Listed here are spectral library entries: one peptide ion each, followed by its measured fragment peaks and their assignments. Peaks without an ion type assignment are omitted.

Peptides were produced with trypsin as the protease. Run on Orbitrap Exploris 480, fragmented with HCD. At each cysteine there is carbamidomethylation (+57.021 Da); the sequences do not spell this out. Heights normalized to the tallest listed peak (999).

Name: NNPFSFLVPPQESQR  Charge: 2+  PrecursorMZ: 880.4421
212.07	20	b2-NH3
217.13	44	internal PF-CO
229.09	60	b2
245.13	27	internal PF
309.12	19	b3-NH3
314.15	35	internal PFS-H2O
326.15	35	b3
332.16	47	internal PFS
390.21	21	y3
445.22	19	a4
456.19	22	b4-NH3
473.21	17	b4
479.23	30	internal PFSF
542.23	17	b5-H2O
543.22	22	b5-NH3
560.24	15	b5
592.31	52	y10-NH3++
689.30	30	b6-H2O
690.29	21	b6-NH3
691.38	35	internal PFSFLV
744.36	36	y6
803.37	38	b7-NH3
820.40	34	b7
824.39	50	y7-NH3
841.41	999	y7
902.44	20	b8-NH3
919.46	18	b8
940.48	177	y8
1053.57	117	y9
1200.63	86	y10
1287.67	96	y11
1434.73	26	y12
1531.79	34	y13
Confidence in the match: near certain